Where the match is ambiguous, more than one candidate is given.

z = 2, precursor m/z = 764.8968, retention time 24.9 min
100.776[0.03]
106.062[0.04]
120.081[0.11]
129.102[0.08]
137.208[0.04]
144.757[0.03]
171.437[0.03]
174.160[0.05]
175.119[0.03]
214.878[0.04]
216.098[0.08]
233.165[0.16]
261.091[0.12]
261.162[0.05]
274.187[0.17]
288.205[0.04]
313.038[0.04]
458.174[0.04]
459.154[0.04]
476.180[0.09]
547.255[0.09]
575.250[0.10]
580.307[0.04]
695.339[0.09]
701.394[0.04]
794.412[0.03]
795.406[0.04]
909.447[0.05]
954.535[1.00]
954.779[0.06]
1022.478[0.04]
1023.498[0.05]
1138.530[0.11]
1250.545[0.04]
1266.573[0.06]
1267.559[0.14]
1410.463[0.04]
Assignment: METNVPGVLAAGDVR, high, 90%
Mods: none
Calculated mass: 1527.7715 Da
Error: +4.9 ppm
Backbone bonds with an ion: 6 of 14
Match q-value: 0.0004
Protein: FAD-binding protein (CPZ25_013410, A0A4P9CC13)
Precursor neutral mass: 1527.779 Da
Residues whose order the peaks leave open: M1-E2, T3-N4, P6-V8, L9-D13
Fragment ions: 175.12: y1 +R | 274.19: y2 +V | 701.39: y7 | 954.54: y10 +PGV | 261.09: b2 +ME | 476.18: b4 +TN | 575.25: b5 +V | 458.17: b4-H2O | 459.15: b4-NH3 | 547.26: a5 | 216.10: int TN

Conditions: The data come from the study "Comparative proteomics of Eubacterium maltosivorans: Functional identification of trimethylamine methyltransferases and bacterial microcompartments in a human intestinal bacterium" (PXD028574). Sample origin: Eubacterium maltosivorans. The enzyme used for digestion was trypsin. For these measurements the instrument was Orbitrap Exploris 480 and fragmentation was done by HCD.